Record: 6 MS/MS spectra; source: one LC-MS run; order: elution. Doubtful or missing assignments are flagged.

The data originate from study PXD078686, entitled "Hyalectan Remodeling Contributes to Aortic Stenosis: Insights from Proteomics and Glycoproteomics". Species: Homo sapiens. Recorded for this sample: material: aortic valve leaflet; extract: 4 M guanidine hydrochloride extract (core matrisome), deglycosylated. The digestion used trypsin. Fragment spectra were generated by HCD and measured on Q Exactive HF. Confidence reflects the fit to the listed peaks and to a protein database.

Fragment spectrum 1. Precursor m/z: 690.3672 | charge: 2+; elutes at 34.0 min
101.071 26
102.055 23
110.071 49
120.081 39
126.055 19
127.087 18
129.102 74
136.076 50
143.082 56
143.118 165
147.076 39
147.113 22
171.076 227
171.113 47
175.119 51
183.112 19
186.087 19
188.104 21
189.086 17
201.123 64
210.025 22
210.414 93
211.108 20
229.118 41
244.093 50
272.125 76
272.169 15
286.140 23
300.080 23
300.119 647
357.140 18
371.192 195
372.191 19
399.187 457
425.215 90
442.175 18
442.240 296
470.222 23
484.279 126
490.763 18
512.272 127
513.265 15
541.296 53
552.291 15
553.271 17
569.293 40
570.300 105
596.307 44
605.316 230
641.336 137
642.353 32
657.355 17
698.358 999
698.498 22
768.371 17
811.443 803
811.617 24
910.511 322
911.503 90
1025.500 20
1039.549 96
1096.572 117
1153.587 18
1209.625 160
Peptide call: GLP[+15.9949]GEVLGAQP[+15.9949]GPR - 75%
Peak labels: 101.071 (Q immonium) | 102.055 (E immonium) | 143.082 (internal P[+15.9949]G-CO) | 143.118 (a(2)) | 171.076 (internal P[+15.9949]G) | 171.113 (b(2)) | 175.119 (y(1)) | 201.123 (internal EV-CO) | 211.108 (internal EV-H2O) | 229.118 (internal EV) | 272.169 (y(2)) | 286.140 (internal GEV) | 300.119 (internal P[+15.9949]GE) | 399.187 (internal P[+15.9949]GEV) | 425.215 (y(4)-NH3) | 442.240 (y(4)) | 470.222 (b(5)) | 512.272 (internal P[+15.9949]GEVL) | 541.296 (a(6)) | 553.271 (y(5)-NH3) | 569.293 (b(6)) | 570.300 (y(5)) | 596.307 (y(12)-H2O(2+)) | 605.316 (y(12)(2+)) | 641.336 (y(6)) | 698.358 (y(7)) | 811.443 (y(8)) | 910.511 (y(9)) | 1039.549 (y(10)) | 1096.572 (y(11)) | 1209.625 (y(12))

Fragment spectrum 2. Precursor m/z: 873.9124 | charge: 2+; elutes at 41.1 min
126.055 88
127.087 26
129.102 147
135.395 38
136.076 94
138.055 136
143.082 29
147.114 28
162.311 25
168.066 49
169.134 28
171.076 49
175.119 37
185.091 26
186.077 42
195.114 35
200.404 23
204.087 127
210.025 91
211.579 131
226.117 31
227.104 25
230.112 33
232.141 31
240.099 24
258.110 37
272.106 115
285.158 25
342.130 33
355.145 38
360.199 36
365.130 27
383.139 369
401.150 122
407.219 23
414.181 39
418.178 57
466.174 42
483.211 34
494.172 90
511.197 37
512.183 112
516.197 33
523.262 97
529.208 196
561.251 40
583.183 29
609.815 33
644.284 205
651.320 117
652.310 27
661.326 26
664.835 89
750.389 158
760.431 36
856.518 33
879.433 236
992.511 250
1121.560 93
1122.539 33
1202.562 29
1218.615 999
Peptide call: C[+39.9949]KEQPELEVQYQGR - 75%
Peak labels: 136.076 (Y immonium) | 175.119 (y(1)) | 226.117 (internal QP) | 227.104 (internal PE) | 230.112 (internal EQ-CO) | 232.141 (y(2)) | 240.099 (internal EQ-H2O) | 258.110 (internal EQ) | 272.106 (b(2)) | 360.199 (y(3)) | 383.139 (b(3)-H2O) | 401.150 (b(3)) | 511.197 (b(4)-H2O) | 512.183 (b(4)-NH3) | 523.262 (y(4)) | 529.208 (b(4)) | 609.815 (y(10)(2+)) | 651.320 (y(5)) | 664.835 (y(11)-H2O(2+)) | 750.389 (y(6)) | 879.433 (y(7)) | 992.511 (y(8)) | 1121.560 (y(9)) | 1218.615 (y(10))

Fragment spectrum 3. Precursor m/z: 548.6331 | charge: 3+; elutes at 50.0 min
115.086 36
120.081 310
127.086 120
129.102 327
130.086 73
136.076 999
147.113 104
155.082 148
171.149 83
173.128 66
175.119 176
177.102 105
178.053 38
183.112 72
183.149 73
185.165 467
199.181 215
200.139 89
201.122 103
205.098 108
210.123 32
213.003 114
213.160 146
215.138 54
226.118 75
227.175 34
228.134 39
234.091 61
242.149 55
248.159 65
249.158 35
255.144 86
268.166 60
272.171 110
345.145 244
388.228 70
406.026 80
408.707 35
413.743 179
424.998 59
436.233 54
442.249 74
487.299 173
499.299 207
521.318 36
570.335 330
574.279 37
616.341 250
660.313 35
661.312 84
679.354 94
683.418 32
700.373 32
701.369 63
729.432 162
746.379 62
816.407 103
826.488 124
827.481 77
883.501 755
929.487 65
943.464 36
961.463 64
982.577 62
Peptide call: no peptide assigned

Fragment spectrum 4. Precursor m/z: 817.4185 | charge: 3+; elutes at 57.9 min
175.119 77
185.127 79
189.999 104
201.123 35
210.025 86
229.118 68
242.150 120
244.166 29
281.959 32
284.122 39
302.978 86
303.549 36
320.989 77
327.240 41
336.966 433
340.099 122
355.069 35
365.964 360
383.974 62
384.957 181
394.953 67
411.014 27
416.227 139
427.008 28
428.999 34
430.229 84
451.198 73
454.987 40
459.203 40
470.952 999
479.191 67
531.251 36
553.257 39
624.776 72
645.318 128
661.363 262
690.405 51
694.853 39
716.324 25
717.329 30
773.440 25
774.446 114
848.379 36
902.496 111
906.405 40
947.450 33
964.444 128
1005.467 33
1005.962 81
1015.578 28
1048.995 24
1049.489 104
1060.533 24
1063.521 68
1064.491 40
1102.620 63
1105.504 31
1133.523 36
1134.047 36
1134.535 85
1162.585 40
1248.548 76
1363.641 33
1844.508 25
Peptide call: DAPDHQELNLDVSLQLPSRSSK at M+1 - 90%
Peak labels: 284.122 (b(3)) | 624.776 (b(11)(2+)) | 661.363 (y(6)) | 774.446 (y(7)) | 902.496 (y(8)) | 906.405 (b(8)) | 1015.578 (y(9)) | 1102.620 (y(10)) | 1133.523 (b(10)) | 1134.535 (b(10) 13C) | 1248.548 (b(11))

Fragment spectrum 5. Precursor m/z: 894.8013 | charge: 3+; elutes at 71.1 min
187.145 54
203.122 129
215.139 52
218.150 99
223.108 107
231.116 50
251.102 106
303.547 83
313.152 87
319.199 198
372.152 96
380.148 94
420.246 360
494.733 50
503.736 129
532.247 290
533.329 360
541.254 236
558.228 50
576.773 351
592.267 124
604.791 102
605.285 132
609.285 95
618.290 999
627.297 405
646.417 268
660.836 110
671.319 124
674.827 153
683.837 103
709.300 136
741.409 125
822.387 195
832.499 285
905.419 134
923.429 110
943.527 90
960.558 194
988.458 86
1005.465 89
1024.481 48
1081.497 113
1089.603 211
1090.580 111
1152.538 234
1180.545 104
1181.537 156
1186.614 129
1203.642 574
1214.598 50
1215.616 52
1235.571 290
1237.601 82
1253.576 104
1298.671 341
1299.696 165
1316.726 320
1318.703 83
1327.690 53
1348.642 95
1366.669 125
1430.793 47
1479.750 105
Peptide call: MVSHHN[+0.9840]LTTGATLINEQWLLTTAK at M+2 - 65%; else MVSHHNLTTGATLINEQWLLTTAK at M+3 - 25%
Peak labels under the best match: 203.122 (a(2)) | 218.150 (y(2)) | 231.116 (b(2)) | 319.199 (y(3)) | 372.152 (internal NEQ) | 420.246 (y(4)) | 533.329 (y(5)) | 592.267 (b(5)) | 646.417 (y(6)) | 832.499 (y(7)) | 943.527 (y(8)-NH3) | 960.558 (y(8)) | 1005.465 (b(9)-NH3) | 1089.603 (y(9)) | 1186.614 (y(10)-NH3) | 1203.642 (y(10)) | 1299.696 (y(11)-NH3) | 1316.726 (y(11))

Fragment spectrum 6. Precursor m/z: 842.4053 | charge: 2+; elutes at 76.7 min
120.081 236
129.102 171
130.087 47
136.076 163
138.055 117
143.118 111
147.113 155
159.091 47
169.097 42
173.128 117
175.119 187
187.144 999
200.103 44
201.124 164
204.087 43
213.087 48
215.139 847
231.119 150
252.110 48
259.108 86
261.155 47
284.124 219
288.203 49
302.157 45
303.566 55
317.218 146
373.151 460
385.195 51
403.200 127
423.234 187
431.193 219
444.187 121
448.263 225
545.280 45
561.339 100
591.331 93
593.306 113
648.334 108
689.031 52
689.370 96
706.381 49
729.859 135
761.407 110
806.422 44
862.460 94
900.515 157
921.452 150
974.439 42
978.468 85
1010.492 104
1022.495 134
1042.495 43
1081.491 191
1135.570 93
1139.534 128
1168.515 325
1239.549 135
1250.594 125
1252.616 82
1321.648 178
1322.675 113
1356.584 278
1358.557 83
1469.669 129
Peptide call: TLLN[+0.9840]ASC[+57.0215]DNMLMGIK at M+2 - 90%
Peak labels: 129.102 (y(1)-H2O) | 130.087 (y(1)-NH3) | 147.113 (y(1)) | 187.144 (a(2)) | 215.139 (b(2)) | 317.218 (y(3)) | 448.263 (y(4)) | 561.339 (y(5)) | 806.422 (y(7)) | 921.452 (y(8)) | 1081.491 (y(9)) | 1168.515 (y(10)) | 1239.549 (y(11))